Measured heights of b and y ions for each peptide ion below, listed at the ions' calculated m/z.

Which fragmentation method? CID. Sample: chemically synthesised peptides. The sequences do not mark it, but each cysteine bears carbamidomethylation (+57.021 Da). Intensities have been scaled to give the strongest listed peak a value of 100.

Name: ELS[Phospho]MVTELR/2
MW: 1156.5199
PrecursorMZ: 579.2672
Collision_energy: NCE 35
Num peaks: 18
175.119 5 y1
243.134 4 b2
288.203 23 y2
374.705 2 y6²⁺
410.132 2 b3
417.246 22 y3
458.204 6 y7²⁺
514.746 5 y8²⁺
518.293 100 y4
541.173 6 b4
617.362 32 y5
640.241 5 b5
741.289 2 b6
748.402 7 y6
870.331 1 b7
915.401 10 y7
983.416 2 b8
1028.485 1 y8

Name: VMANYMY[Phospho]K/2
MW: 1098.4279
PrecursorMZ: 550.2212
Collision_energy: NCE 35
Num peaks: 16
231.116 21 b2
302.153 5 b3
342.627 1 y4²⁺
390.142 6 y2
399.648 2 y5²⁺
416.196 5 b4
435.167 9 y6²⁺
500.687 13 y7²⁺
521.183 21 y3
579.260 5 b5
684.246 13 y4
710.300 5 b6
798.289 25 y5
869.326 100 y6
953.330 3 b7
1000.367 9 y7

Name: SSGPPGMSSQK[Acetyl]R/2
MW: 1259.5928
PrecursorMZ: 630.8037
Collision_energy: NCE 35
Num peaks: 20
329.146 2 b4
345.224 4 y2
426.198 2 b5
466.735 4 y8²⁺
473.283 3 y3
483.220 2 b6
515.261 92 y9²⁺
543.748 100 b11²⁺
560.315 10 y4
587.288 4 y11²⁺
614.260 12 b7
647.347 27 y5
701.292 3 b8
778.388 6 y6
788.324 1 b9
835.409 7 y7
916.383 2 b10
932.462 23 y8
1029.515 1 y9
1086.488 5 b11

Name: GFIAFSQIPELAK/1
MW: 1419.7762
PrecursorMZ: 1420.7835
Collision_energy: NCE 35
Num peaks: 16
536.287 5 b5
557.329 100 y5
623.319 2 b6
670.413 20 y6
751.377 14 b7
798.472 6 y7
864.461 32 b8
885.504 19 y8
961.514 1 b9
1032.572 11 y9
1090.557 14 b10
1103.609 10 y10
1203.641 33 b11
1216.694 3 y11
1274.678 31 b12
1363.762 1 y12

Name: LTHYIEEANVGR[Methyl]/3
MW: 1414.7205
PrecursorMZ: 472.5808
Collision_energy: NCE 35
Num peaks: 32
173.116 5 y3²⁺
189.135 9 y1
215.139 3 b2
230.137 9 y4²⁺
246.156 73 y2
258.134 2 b4²⁺
265.656 10 y5²⁺
314.676 5 b5²⁺
330.177 6 y6²⁺
345.224 50 y3
352.198 2 b3
379.198 21 b6²⁺
394.698 15 y7²⁺
443.719 56 b7²⁺
451.241 14 y8²⁺
459.267 100 y4
479.237 9 b8²⁺
515.261 7 b4
530.305 32 y5
532.772 2 y9²⁺
536.259 53 b9²⁺
585.793 43 b10²⁺
601.302 7 y10²⁺
614.304 5 b11²⁺
628.345 17 b5
651.826 4 y11²⁺
659.347 34 y6
757.388 14 b6
788.390 1 y7
886.430 12 b7
957.468 11 b8
1071.510 6 b9

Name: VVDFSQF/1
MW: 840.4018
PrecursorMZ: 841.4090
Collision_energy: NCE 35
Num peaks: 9
294.145 4 y2
314.171 9 b3
381.177 8 y3
461.239 14 b4
528.245 10 y4
548.271 26 b5
643.272 17 y5
676.330 100 b6
742.341 1 y6

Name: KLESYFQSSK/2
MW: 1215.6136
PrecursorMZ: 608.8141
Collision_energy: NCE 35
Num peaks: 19
234.145 5 y2
242.186 9 b2
321.177 14 y3
371.229 9 b3
380.187 1 y6²⁺
423.703 1 y7²⁺
449.235 8 y4
458.261 3 b4
492.245 1 b8²⁺
596.304 21 y5
621.324 9 b5
759.367 19 y6
768.393 9 b6
846.399 62 y7
896.451 11 b7
975.442 100 y8
983.483 8 b8
1070.515 15 b9
1088.526 89 y9

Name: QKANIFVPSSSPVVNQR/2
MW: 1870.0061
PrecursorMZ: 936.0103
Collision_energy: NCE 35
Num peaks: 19
417.220 3 y3
516.289 1 y4
555.325 1 b5
702.393 2 b6
712.410 5 y6
784.925 32 b15²⁺
799.442 3 y7
801.462 17 b7
871.981 2 y16²⁺
886.474 2 y8
973.506 1 y9
1070.559 100 y10
1072.579 15 b10
1159.611 2 b11
1169.627 15 y11
1316.696 17 y12
1429.780 2 y13
1543.823 2 y14
1614.860 2 y15

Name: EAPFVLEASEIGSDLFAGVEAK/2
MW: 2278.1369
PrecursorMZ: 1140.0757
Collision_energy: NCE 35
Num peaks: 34
347.193 4 y3
446.261 2 y4
503.282 9 y5
544.277 6 b5
574.320 14 y6
657.361 16 b6
721.388 12 y7
786.403 14 b7
834.472 7 y8
857.440 21 b8
868.441 2 y17²⁺
944.472 19 b9
949.499 10 y9
1036.531 20 y10
1040.036 74 y20²⁺
1073.515 23 b10
1075.554 5 y21²⁺
1093.552 100 y11
1186.599 34 b11
1206.636 45 y12
1243.620 9 b12
1330.652 3 b13
1335.679 48 y13
1422.711 53 y14
1445.679 3 b14
1493.748 41 y15
1558.764 7 b15
1622.791 31 y16
1705.832 11 b16
1735.875 24 y17
1776.869 9 b17
1833.891 2 b18
1834.943 6 y18
1932.959 14 b19